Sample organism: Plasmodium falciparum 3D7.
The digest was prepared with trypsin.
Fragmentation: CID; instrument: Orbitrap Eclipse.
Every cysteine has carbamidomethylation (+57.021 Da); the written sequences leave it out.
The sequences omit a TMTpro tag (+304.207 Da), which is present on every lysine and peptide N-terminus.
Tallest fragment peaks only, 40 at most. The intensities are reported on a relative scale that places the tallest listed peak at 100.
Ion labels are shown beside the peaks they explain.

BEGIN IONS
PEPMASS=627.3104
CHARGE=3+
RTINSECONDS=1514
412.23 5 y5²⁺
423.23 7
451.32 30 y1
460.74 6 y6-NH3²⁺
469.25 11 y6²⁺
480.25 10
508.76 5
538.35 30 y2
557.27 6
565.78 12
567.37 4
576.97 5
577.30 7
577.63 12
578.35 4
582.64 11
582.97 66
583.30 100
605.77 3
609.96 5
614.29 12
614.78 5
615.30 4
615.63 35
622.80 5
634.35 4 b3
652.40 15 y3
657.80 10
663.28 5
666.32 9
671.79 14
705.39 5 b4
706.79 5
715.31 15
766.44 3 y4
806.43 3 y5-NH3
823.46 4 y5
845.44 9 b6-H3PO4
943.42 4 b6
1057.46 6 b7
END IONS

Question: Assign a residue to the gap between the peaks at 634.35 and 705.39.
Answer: A residue mass of 71.04, that of alanine (A), matches the observed gap of 71.04.

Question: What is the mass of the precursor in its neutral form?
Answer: 1878.909 Da, i.e. (m/z − 1.00728) × 3.

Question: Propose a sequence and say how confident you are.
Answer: QSNAS[Phospho]ANGNNSK
How sure: confident, 99%
Alternatives: none